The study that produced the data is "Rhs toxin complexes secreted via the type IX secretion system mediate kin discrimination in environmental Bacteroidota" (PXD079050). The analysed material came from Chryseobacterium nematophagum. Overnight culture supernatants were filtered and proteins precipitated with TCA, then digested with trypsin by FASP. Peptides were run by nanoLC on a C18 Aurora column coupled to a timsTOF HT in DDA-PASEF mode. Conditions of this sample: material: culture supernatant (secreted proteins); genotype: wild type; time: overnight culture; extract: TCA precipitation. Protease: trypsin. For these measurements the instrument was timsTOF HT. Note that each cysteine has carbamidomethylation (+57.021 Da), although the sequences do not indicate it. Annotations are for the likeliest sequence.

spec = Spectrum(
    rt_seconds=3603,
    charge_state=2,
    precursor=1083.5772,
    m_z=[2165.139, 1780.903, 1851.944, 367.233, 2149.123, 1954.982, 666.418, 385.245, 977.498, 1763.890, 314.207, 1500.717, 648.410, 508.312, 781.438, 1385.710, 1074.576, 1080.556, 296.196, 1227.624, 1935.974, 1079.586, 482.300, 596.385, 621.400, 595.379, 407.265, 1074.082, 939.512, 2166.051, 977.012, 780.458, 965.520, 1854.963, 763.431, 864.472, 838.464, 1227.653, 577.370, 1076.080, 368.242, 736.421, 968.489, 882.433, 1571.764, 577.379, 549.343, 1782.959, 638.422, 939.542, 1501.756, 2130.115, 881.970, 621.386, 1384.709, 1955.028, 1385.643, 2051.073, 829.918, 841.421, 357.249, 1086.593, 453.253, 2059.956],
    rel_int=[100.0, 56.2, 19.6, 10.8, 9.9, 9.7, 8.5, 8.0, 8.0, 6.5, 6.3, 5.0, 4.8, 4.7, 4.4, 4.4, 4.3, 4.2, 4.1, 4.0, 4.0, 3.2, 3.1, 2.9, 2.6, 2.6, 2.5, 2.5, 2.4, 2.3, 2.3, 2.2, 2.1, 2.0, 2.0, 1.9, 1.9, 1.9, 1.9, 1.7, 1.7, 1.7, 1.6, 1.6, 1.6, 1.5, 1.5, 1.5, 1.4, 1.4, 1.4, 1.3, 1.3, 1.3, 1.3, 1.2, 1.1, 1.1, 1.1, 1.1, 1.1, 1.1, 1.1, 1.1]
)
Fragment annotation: y3 = 407.27 | y4 = 508.31 | y5 = 621.40 | y6 = 736.42 | y7 = 864.47 | y8 = 965.52 | y9 = 1080.56 | y10 = 1227.62 | y12 = 1385.71 | y13 = 1500.72 | y14 = 1571.76 | y18(2+) = 977.50 | b3 = 314.21 | b4 = 385.25 | b5 = 482.30 | b6 = 595.38 | b7 = 666.42 | b8 = 781.44 | b9 = 838.46 | b10 = 939.51 | b11 = 1086.59 | y16-H2O = 1763.89 | y16-H2O(2+) = 882.43 | y18-H2O = 1935.97 | y18-H2O(2+) = 968.49 | b3-H2O = 296.20 | b4-H2O = 367.23 | b6-H2O = 577.37 | b7-H2O = 648.41 | b8-H2O = 763.43 | b18-H2O = 1854.96 | a4 = 357.25 | a7 = 638.42 | precursor-H2O(2+) = 1074.58
Match: LVTAPLAN[Deamidated]GTFN[Deamidated]TQDLTLFK, probability 0.95
Molecular formula: C99H156N22O32; Theoretical neutral mass: 2165.1256 Da; Mass error: +6.6 ppm; Explained intensity: 35%; Bonds covered: 16 of 19; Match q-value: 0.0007; Observed mass: 2165.140 Da; Stretches of unproven order: L1-V2, L18-K20